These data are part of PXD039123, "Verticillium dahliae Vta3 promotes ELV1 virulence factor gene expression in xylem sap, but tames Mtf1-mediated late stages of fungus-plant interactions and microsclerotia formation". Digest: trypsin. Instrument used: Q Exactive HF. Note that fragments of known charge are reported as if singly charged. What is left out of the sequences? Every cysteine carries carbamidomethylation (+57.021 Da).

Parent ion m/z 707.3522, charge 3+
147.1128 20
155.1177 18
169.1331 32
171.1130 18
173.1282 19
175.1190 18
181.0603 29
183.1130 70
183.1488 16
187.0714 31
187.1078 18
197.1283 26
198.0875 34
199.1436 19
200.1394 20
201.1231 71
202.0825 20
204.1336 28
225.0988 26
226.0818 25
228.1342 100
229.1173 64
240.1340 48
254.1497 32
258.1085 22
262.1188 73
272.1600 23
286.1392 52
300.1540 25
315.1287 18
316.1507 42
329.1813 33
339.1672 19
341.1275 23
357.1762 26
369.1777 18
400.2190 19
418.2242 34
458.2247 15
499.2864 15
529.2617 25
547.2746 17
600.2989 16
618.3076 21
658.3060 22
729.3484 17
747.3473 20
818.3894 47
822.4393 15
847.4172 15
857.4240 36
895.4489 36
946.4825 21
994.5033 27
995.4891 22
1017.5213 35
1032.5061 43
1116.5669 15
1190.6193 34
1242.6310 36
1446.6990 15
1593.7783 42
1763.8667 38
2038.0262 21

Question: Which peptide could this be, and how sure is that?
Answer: GAVEGIFNSEVAKAEAEKEAA, 99%

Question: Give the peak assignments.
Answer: a(3) (200.14), b(3) (228.13), int VEG (286.14), int AVE (300.15), int SEV (316.15), a(4) (329.18), b(4)-18 (339.17), b(4) (357.18), y(4)-18 (400.22), y(4) (418.22), int EAEK (458.22), y(5)-18 (529.26), y(5) (547.27), y(6)-18 (600.30), y(6) (618.31), y(7)-18 (729.35), y(7) (747.35), y(8) (818.39), b(9)-18 (857.42), y(9) (946.48), y(10) (1017.52), y(14) (1446.70), y(15) (1593.78), y(17) (1763.87)

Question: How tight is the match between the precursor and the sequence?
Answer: The error is -4.0 ppm, given a calculated m/z of 707.3551.